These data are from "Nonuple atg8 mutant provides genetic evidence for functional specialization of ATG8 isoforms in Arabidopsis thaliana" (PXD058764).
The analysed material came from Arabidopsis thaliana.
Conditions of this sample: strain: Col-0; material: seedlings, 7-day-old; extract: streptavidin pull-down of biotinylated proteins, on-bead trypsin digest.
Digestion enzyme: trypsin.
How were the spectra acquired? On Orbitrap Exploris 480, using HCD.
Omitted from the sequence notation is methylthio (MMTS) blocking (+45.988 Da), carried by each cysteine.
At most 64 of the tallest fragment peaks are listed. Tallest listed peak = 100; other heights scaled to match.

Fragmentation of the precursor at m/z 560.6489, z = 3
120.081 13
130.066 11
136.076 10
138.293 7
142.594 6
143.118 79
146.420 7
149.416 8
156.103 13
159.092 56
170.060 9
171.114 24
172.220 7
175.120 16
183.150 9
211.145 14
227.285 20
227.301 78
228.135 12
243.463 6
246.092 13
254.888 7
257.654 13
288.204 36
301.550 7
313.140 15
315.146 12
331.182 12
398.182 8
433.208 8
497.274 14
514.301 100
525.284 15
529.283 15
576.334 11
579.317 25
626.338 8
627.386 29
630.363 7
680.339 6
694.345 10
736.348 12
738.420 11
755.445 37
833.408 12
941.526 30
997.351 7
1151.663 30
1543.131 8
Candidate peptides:
1) AVGMGIPLWQIPEIR (prob. 0.50)
2) AVGMGIPLWQIPELR (prob. 0.50)
The sequence fits with Ile and with Leu.
Measured neutral mass: 1678.925 Da
Peaks accounted for (best match): [(514.30, "y4"), (143.12, "a2"), (159.09, "imm(W)"), (755.45, "y6"), (288.20, "y2"), (1151.66, "y9"), (941.53, "y7"), (627.39, "y5"), (171.11, "b2"), (175.12, "y1"), (529.28, "b6"), (525.28, "PLWQ internal"), (497.27, "y4-NH3"), (211.15, "IP internal"), (246.09, "GMG internal"), (257.65, "y4^2+"), (228.14, "b3"), (315.15, "WQ internal"), (576.33, "y9^2+"), (738.42, "y6-NH3"), (183.15, "IP-CO internal"), (626.34, "b7")]